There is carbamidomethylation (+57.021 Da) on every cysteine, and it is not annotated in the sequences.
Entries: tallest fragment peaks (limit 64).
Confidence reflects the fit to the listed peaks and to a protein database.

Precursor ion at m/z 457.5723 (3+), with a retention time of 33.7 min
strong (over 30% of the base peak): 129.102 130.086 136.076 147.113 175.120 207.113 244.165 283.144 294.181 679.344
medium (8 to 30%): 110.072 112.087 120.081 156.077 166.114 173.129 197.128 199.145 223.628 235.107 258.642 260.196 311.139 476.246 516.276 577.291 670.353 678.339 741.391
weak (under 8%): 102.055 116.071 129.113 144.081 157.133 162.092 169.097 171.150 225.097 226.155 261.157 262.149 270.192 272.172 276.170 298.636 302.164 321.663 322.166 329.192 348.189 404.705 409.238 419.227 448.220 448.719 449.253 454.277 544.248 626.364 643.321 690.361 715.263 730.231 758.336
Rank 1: RIPSTDANPASGGK (0.99)
Monoisotopic mass: 1369.6950 Da
Backbone bonds with an ion: 9 of 13
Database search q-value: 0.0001
Protein: Ras-related protein Rab-22A (Rab22a, P35285)
Protein positions: 165-178
Species: Mus musculus
Neutral mass: 1369.695 Da
Order not shown by the fragments: R1-I2, P3-S4, T5-D6
Peak identities: R-NH3 immonium at 112.087 | y1-H2O+ at 129.102 | a1+ at 129.113 | y1-NH3+ at 130.086 | y1+ at 147.113 | b3-H2O++ at 175.120 | y6++ at 258.642 | y3+ at 261.157 | b2+ at 270.192 | y4+ at 348.189 | y5+ at 419.227 | b4+ at 454.277 | y6+ at 516.276 | b6+ at 670.353 | b7+ at 741.391

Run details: Source species: Mus musculus. Sample details: genotype: wild type; material: kidney; extract: integral membrane fraction (carbonate-extracted); time: adult. Digestion of the proteins employed trypsin.